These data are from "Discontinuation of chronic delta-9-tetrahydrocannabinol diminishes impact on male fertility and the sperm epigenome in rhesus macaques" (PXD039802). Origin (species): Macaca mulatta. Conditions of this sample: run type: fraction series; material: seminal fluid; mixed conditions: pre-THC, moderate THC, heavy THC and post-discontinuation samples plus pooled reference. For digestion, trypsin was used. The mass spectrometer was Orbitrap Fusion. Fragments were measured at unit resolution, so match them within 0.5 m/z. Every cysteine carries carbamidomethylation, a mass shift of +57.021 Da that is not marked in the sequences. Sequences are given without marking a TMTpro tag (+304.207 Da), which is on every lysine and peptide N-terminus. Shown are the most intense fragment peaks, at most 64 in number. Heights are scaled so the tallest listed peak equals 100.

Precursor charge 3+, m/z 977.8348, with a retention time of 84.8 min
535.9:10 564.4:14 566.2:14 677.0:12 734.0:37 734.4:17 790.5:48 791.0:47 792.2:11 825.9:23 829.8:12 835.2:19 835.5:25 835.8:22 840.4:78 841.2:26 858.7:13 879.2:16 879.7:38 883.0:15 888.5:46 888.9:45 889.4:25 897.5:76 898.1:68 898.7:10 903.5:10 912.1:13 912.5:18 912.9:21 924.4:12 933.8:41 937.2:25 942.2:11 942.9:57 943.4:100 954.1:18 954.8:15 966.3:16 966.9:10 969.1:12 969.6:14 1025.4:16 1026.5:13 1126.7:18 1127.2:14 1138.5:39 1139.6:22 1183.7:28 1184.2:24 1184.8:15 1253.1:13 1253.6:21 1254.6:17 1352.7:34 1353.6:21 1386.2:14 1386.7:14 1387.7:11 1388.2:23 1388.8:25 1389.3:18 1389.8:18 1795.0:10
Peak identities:
* 566.2 = y4
* 924.4 = y7
* 1025.4 = y8
* 1138.5 = y9
* 1253.6 = y10
* 1352.7 = y11
* 535.9 = b4^2
* 564.4 = b5^2
* 840.4 = b10^2
* 897.5 = b11^2
* 954.1 = b12^2
* 1183.7 = b16^2
* 942.9 = b19^3
* 677.0 = y11^2 or b7^2
* 790.5 = y13^2 or b9^2
* 888.5 = b18^3 or b11-18^2
* 1026.5 = y8 iso1
* 1139.6 = y9 iso1
* 1254.6 = y10 iso1
* 1353.6 = y11 iso1
Best candidate: KYGLGPQNIVDLTNEDHCYS (99%)
Molecular formula: C116[13C]14H201N29[15N]4O41S | Calculated monoisotopic mass: 2930.4730 Da | Error: +3.3 ppm | Explained intensity: 37% | Cleavages seen: 9 of 19 | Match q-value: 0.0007 | From protein: Lipocalin 9 (LCN9, F7FKD8) | Neutral mass: 2930.483 Da